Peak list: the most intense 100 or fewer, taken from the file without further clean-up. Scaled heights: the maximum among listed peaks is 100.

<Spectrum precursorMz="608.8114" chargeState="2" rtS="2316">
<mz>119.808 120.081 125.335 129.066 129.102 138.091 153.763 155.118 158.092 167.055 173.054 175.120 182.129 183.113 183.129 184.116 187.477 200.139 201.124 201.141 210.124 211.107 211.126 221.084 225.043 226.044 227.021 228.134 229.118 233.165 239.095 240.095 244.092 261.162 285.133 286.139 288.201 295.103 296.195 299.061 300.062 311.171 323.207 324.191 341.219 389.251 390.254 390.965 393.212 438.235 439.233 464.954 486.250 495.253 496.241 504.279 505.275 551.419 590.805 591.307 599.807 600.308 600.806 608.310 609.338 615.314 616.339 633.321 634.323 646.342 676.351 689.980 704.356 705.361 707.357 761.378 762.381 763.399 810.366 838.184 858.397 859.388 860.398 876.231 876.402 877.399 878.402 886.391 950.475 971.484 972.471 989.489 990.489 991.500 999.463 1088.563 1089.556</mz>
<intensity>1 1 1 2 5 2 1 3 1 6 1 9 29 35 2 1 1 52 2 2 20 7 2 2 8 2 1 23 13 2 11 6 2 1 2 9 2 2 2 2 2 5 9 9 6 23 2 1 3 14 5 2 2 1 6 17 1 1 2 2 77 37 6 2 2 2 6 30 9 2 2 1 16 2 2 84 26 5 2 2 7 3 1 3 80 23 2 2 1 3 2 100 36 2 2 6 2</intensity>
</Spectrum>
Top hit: QVLDGAEDTLR
Est. probability: 99%
Formula: C50H85N15O20
Error: -1.1 ppm
Bonds covered: 10 of 10
Source protein: Haloacid dehalogenase-like hydrolase domain-containing protein 3 (HDHD3, Q9BSH5)
Species: Homo sapiens
Observed mass: 1215.608 Da
Peak labels: internal-GA at 129.07; y1-17 at 158.09; internal-DG at 173.05; y1 at 175.12; a2 at 200.14; internal-LD-28 at 201.12; a2 M+1 at 201.14; b2-18 at 210.12; b2-17 at 211.11; b2-18 M+1 at 211.13; b2 at 228.13; internal-LD at 229.12; internal-DGA at 244.09; internal-LDG at 286.14; y2 at 288.20; b3-18 at 323.21; b3-17 at 324.19; b3 at 341.22; y3 at 389.25; y3 M+1 at 390.25; b4-18 at 438.24; y9-18^2 at 486.25; y9^2 at 495.25; b5-17 at 496.24; y4 at 504.28; prec-18^2 at 599.81; prec-18^2 M+1 at 600.31; prec-18^2 M+2 at 600.81; y5-18 at 615.31; y5 at 633.32; y5 M+1 at 634.32; y6 at 704.36; y6 M+1 at 705.36; y7 at 761.38; y7 M+1 at 762.38; b8-18 at 810.37; y8-18 at 858.40; y8-17 at 859.39; y8-17 M+1 at 860.40; y8 at 876.40; y8 M+1 at 877.40; y8 M+2 at 878.40; y9-18 at 971.48; y9-17 at 972.47; y9 at 989.49; y9 M+1 at 990.49; y9 M+2 at 991.50; y10 at 1088.56

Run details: Taxonomy: Homo sapiens. Method used for fragmentation: HCD.